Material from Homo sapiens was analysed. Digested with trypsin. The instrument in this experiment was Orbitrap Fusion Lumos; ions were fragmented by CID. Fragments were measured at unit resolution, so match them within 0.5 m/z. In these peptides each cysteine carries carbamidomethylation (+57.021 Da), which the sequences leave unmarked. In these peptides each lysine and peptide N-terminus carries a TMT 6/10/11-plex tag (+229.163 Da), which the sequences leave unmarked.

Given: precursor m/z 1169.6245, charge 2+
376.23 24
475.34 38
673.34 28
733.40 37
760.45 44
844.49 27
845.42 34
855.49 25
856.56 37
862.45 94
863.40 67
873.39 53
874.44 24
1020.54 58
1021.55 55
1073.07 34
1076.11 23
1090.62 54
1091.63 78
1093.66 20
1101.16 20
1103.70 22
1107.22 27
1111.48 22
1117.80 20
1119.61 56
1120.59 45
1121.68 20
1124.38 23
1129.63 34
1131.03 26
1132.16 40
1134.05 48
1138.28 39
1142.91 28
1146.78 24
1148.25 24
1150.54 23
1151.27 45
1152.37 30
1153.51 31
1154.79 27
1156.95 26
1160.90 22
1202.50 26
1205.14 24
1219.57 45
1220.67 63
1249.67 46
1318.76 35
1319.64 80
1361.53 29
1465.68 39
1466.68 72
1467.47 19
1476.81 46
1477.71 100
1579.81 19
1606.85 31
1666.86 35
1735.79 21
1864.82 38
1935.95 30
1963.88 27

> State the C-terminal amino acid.
Lysine, i.e. K.

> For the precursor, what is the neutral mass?
2337.234 Da = 2 × (m/z − 1.00728).

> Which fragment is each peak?
  475.34 y2
  733.40 y4
  862.45 y5
  1090.62 y7
  1219.57 y8
  1318.76 y9
  1465.68 y10
  673.34 b5
  760.45 b6
  873.39 b7
  1020.54 b8
  1119.61 b9
  1476.81 b12
  844.49 y5-H2O
  1202.50 y8-NH3
  855.49 b7-H2O
  376.23 y1 or a2
  845.42 y5-NH3 or a7
  1160.90 precursor-H2O²⁺
  863.40 y5+i
  874.44 b7+i
  1120.59 b9+i

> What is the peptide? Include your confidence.
  SSPATSLFVELDEEEVK: 0.99

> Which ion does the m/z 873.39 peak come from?
m/z 873.39 = b7; the first 7 residues (SSPATSL), charge 1+.

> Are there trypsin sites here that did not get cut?
It has none.